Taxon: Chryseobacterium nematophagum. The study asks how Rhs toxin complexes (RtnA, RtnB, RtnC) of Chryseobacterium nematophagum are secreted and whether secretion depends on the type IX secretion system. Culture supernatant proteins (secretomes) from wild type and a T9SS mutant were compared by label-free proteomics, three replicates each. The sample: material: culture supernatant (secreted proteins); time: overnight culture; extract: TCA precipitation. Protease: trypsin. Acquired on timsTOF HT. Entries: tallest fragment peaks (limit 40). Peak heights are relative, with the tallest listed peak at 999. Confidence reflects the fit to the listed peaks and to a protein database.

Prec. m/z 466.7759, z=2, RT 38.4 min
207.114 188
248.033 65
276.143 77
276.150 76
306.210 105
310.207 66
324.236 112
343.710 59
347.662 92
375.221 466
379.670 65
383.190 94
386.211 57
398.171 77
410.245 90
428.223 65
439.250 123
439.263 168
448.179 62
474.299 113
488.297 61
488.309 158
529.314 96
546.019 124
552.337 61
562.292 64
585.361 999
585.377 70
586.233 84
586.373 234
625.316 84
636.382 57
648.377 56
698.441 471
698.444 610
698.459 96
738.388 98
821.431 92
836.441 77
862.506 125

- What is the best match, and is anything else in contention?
  #1 AYLPLVEK, probability 0.98

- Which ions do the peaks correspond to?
  a2 = 207.114; y3 = 375.221; y4 = 488.309; y5 = 585.361; y6 = 698.444

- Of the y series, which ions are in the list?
  y3, y4, y5 and y6.